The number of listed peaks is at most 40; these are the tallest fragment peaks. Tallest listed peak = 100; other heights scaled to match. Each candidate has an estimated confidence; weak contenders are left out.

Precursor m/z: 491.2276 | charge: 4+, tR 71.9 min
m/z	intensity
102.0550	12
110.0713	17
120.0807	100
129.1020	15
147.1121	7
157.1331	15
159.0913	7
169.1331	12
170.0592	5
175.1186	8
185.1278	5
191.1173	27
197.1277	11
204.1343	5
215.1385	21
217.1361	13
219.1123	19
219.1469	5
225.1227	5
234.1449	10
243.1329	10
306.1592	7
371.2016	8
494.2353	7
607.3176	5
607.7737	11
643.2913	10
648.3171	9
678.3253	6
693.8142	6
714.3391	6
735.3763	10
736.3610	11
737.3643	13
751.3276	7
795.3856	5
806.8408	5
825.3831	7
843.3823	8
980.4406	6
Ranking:
1. FALEDTASFHELDDHSK, probability 99%
Modified residues: none
Calculated monoisotopic mass: 1960.8803 Da
Backbone bonds with an ion: 11 of 16
Measured neutral mass: 1960.881 Da
Order not fixed by the main ion series: F1-A2, L3-E4, S8-F9, L12-D14
Fragment annotation:
y1 +K 147.1121
y2 +S 234.1449
y3 +H 371.2016
y6 +LDD 714.3391
y7 +E 843.3823
y8 +H 980.4406
y10²⁺ +SF 607.7737
y11²⁺ +A 643.2913
y12²⁺ +T 693.8142
y13²⁺ +D 751.3276
b2 +FA 219.1123
y1-H2O 129.1020
y14-H2O²⁺ 806.8408
a2 191.1173
int AL-CO 157.1331
int AL 185.1278
int LE-CO 215.1385
int LE-H2O 225.1227
int LE 243.1329
E immonium 102.0550
H immonium 110.0713
F immonium 120.0807

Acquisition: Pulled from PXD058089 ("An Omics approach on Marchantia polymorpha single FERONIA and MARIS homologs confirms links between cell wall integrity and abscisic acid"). Sample organism: Marchantia polymorpha. Recorded for this sample: run type: fraction series; material: thallus with rhizoids; pooled conditions: Tak-1, Tak-2, Mpfer-1, Mpmri-1; extract: strong cation exchange fractionation; fraction: SCX fraction 8. Proteolysis: trypsin. Tandem mass spectra were obtained on Q Exactive Plus by means of HCD fragmentation.